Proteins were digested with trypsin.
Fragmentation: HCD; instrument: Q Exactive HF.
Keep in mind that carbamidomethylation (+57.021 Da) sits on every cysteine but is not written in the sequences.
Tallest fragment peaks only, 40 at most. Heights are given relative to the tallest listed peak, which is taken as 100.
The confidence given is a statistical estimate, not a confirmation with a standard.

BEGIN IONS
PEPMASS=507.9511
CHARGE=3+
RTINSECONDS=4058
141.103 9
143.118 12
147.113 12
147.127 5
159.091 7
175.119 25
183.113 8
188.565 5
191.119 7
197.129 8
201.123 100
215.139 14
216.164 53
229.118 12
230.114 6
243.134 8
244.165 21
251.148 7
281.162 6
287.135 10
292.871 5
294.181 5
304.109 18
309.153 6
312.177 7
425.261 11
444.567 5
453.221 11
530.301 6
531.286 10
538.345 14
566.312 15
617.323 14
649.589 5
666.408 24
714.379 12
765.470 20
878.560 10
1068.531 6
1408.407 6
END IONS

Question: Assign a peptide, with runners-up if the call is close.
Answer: {"DLESAQLVQILHR": "99%"}

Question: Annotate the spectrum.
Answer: y1 at 175.119 | a2 at 201.123 | LE-CO internal at 215.139 | b2 at 229.118 | LE internal at 243.134 | LH internal at 251.148 | SAQ internal at 287.135 | y2 at 312.177 | y3 at 425.261 | y4 at 538.345 | y5 at 666.408 | y6 at 765.470 | y7 at 878.560